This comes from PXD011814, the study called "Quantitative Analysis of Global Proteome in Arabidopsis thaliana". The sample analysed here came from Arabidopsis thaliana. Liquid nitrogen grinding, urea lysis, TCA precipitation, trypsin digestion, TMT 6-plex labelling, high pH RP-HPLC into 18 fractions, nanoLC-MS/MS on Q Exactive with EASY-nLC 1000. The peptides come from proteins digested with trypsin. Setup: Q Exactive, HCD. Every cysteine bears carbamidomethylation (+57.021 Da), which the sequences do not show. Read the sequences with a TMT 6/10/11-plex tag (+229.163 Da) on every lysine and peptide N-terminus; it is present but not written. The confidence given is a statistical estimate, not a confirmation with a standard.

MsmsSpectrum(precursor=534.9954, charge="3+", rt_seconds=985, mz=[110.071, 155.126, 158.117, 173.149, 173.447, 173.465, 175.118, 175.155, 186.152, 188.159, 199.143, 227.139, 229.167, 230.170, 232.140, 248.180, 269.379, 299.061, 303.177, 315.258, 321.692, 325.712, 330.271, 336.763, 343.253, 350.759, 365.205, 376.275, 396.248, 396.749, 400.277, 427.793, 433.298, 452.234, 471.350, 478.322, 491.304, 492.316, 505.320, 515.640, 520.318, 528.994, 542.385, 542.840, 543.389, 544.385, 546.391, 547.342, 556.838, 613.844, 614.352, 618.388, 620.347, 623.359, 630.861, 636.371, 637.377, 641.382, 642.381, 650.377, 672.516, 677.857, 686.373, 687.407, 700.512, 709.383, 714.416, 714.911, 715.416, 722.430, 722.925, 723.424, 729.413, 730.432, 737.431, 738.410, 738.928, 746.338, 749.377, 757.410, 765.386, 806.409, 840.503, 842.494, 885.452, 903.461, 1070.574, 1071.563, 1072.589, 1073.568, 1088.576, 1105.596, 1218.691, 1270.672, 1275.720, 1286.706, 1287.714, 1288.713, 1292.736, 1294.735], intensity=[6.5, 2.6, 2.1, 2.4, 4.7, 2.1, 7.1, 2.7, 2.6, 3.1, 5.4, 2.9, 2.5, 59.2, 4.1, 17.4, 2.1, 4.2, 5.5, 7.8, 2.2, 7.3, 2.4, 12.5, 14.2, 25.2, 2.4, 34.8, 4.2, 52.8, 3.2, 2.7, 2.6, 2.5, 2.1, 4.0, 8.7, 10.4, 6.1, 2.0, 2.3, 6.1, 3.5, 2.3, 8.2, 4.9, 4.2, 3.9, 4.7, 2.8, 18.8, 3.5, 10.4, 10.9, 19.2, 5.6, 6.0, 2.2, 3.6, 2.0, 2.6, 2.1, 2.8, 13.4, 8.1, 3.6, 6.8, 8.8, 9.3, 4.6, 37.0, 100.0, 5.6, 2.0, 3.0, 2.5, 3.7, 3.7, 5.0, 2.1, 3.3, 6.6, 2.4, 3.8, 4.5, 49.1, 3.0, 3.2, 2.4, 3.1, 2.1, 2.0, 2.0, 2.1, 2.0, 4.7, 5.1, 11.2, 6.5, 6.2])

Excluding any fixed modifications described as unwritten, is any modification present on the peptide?
No, none.

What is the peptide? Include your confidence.
1. LKPGEEDK (prob. 0.99)

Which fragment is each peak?
cleaved tag 230.170, a1 315.258, b1 343.253, b2 2+ 350.759, y1 376.275, b4 2+ 427.793, y6 2+ 452.234, y2 491.304, b5 2+ 492.316, precursor-H2O 3+ 528.994, b6 2+ 556.838, b7 2+ 614.352, y3 620.347, y7 2+ 630.861, int. KPGE 641.382, a2 672.516, b2 700.512, y5 806.409, y6-H2O 885.452, y6 903.461

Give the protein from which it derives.
Low-temperature-induced 65 kDa protein (LTI65, Q04980), residues 494 to 501 (other genes whose proteins hold it: 2).

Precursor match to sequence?
Calc. m/z 534.9938, error +2.9 ppm.

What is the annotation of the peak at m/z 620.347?
The peak at m/z 620.347 is y3: the last 3 residues (EDK), charge 1+.

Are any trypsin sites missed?
Missed cleavages: none.